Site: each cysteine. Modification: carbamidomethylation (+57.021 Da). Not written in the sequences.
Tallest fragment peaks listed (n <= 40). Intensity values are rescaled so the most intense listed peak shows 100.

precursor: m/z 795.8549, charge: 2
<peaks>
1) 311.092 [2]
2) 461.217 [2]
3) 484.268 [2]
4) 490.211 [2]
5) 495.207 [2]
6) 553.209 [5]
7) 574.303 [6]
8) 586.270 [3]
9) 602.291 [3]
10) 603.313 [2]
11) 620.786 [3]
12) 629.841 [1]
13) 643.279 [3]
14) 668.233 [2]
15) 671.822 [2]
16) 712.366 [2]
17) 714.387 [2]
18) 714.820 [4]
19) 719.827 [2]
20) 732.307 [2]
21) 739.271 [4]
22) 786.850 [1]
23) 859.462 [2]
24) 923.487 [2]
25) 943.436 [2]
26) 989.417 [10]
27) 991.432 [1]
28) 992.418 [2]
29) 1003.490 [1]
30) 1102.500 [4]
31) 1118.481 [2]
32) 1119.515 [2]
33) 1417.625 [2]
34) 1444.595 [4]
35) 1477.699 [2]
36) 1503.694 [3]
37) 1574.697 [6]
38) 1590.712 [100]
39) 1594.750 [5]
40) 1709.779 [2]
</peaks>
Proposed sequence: YSTHLHLADDCMK
Certainty: 99%
Also possible: none
Modified residues: only the fixed ones
Calculated mass: 1589.6966 Da
Matched intensity: 17%
Bond coverage: 6 of 12
From protein: Syntaxin-binding protein 2 (STXBP2, Q15833)
Order not shown by the fragments: Y1-H4, H6-L7, D10-M12
Annotated peaks: 553.209 [y(4)]; 668.233 [y(5)]; 739.271 [y(6)]; 989.417 [y(8)]; 495.207 [y(8)²⁺]; 1102.500 [y(9)]; 602.291 [b(5)]; 1444.595 [b(12)]; 786.850 [precursor-H2O²⁺]

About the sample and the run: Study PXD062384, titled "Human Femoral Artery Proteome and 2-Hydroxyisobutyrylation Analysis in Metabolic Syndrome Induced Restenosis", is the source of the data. The sample was obtained from Homo sapiens. The protein sample was treated with trypsin for digestion. Measurements were performed with timsTOF Pro as the instrument. Note that fragments of known charge are reported as if singly charged.